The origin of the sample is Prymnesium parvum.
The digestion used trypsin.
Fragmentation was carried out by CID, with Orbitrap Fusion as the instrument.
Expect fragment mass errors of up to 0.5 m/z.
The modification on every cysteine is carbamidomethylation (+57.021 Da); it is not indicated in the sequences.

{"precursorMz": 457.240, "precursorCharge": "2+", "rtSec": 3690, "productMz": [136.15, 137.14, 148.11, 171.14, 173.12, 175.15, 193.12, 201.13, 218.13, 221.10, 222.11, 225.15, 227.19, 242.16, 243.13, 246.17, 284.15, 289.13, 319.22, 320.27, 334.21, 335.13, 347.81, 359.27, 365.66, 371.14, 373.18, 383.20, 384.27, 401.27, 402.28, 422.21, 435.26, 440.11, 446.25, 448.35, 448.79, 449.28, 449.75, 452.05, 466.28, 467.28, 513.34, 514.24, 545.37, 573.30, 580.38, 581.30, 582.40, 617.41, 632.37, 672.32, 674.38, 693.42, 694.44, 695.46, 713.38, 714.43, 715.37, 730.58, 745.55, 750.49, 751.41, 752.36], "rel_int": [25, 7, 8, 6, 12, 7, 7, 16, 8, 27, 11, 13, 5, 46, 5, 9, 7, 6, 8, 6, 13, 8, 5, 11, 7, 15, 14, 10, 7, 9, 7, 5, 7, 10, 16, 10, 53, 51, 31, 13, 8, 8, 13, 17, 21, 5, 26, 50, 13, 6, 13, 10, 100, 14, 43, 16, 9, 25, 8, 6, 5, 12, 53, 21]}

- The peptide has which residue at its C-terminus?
  Lysine, written K.

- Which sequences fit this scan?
  YGINFTAK
P(correct): 0.99

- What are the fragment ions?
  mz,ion
193.12,a2
201.13,y2-NH3
218.13,y2
221.10,b2
319.22,y3
334.21,b3
466.28,y4
580.38,y5
693.42,y6
750.49,y7